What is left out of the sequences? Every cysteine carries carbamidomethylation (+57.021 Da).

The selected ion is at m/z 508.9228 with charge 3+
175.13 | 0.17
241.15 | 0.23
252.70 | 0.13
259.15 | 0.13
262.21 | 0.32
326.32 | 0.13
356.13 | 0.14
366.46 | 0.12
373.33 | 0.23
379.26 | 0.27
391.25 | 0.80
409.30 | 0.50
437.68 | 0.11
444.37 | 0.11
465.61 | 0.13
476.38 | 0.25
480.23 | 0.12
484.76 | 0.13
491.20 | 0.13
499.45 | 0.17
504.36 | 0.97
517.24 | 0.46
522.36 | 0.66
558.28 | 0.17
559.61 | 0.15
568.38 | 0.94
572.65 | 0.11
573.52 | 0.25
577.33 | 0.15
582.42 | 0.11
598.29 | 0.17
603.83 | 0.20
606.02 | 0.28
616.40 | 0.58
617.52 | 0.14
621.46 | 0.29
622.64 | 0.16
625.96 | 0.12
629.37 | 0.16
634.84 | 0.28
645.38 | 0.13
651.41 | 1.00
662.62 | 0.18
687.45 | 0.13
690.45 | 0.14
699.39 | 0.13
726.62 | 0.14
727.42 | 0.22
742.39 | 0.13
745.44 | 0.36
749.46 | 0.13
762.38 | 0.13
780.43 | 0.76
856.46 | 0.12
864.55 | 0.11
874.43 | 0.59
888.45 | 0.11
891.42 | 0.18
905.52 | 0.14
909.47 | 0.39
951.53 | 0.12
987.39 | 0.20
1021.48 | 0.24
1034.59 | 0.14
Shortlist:
* SKETAVEEFIESR: 0.99
Formula: C65H105N17O25
Monoisotopic mass: 1523.7468 Da
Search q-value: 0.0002
Order not shown by the fragments: S1-A5
Fragment assignments:
175.13 → y1
252.70 → y4^2
259.15 → b5^2
262.21 → y2
326.32 → y5^2
373.33 → b7^2 or y3-H2O
391.25 → y3
437.68 → b8^2
504.36 → y4
517.24 → b5
616.40 → b6
617.52 → b6 M+1
651.41 → y5
727.42 → b7-H2O
745.44 → b7
780.43 → y6
856.46 → b8-H2O
874.43 → b8
909.47 → y7
1021.48 → b9

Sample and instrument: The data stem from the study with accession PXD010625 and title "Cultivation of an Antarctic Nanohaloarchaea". Conditions of this sample: run type: fraction series; organism: Candidatus Nanohaloarchaeum antarcticus with Halorubrum lacusprofundi (enrichment co-culture); material: cells (whole cell protein extract); extract: SDS-PAGE gel slice, in-gel trypsin digest; fraction: gel slice below 52 kDa. The digestion used trypsin. Instrument | Orbitrap Fusion Lumos. Expect fragment mass errors of up to 0.5 m/z.